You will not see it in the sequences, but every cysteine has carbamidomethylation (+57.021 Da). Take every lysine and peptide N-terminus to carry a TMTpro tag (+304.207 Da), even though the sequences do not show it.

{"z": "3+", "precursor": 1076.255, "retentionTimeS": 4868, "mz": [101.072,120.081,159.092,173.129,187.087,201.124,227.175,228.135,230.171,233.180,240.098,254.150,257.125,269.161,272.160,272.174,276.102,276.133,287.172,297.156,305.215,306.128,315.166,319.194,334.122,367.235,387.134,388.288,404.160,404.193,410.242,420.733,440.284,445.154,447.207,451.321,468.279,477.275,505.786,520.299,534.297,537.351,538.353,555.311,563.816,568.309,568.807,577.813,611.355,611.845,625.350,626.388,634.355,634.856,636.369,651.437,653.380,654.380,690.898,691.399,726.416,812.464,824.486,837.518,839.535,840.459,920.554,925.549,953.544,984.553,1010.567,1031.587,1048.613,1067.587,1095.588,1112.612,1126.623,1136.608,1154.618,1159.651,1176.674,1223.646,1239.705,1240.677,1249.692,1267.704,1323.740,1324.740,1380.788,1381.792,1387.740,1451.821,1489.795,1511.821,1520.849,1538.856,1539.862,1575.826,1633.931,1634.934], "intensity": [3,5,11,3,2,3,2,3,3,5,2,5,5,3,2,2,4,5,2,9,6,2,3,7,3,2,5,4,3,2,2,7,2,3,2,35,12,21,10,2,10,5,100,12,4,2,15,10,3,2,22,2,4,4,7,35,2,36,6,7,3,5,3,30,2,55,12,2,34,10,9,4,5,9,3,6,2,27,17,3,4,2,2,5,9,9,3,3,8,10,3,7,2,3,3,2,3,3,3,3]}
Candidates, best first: {"YSVWIGGSILASLSTFQQM(+15.99)WISK": "confident"}
Modified residues: oxidation on M19 | Formula: C138[13C]14H234N30[15N]4O40S | Theoretical neutral mass: 3225.7393 Da | Matched intensity: 75% | Bonds covered: 21 of 22 | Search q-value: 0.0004 | Precursor neutral mass: 3225.743 Da
Assignments: y2+ = 538.353, b4+ = 840.459, b3+ = 654.380, y3+ = 651.437, y1+ = 451.321, b5+ = 953.544, y4+ = 837.518, b8-H2O+ = 1136.608, b8+ = 1154.618, b2+ = 555.311, b1+ = 468.279, y5-CH4SO+ = 920.554, imm W = 159.092, y5+ = 984.553, b10+ isotope = 1381.792, b9+ = 1267.704, b9-H2O+ = 1249.692, b7+ = 1067.587, b6+ = 1010.567, b10+ = 1380.788, b3-H2O+ = 636.369, b11+ = 1451.821, whole tag = 305.215, y6+ = 1112.612, y6-CH4SO+ = 1048.613, imm F = 120.081, y7+ = 1240.677, a4+ = 812.464, int. FQ = 276.133, int. QQ = 257.125, int. LAS-H2O = 254.150, y7-CH4SO+ = 1176.674, int. QM(+15.99) = 276.102, b12+ isotope = 1539.862, y8+ = 1387.740, y8-CH4SO+ isotope = 1324.740, y10-CH4SO+ = 1511.821, b12-H2O+ = 1520.849, int. SI = 201.124, b13-H2O+ isotope = 1634.934, y6-NH3+ = 1095.588, imm Q = 101.072, y8-CH4SO+ = 1323.740, int. SI-CO = 173.129, int. QQM(+15.99) = 404.160, int. IGGS = 315.166, int. M(+15.99)W = 334.122, y10+ = 1575.826, b13-H2O+ = 1633.931, int. IGG = 228.135, int. M(+15.99)WI = 447.207, y7-NH3+ = 1223.646, a3+ = 626.388, int. FQQ = 404.193, b12+ = 1538.856, int. M(+15.99)W-CO = 306.128, a9+ = 1239.705, int. LAS = 272.160, int. IL = 227.175, a1+ = 440.284, a5+ = 925.549, a8+ = 1126.623

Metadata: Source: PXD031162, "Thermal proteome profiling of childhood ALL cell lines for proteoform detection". This sample is of Homo sapiens origin. Proteolytic enzyme: trypsin. Fragmentation was carried out by HCD, with Q Exactive HF as the instrument.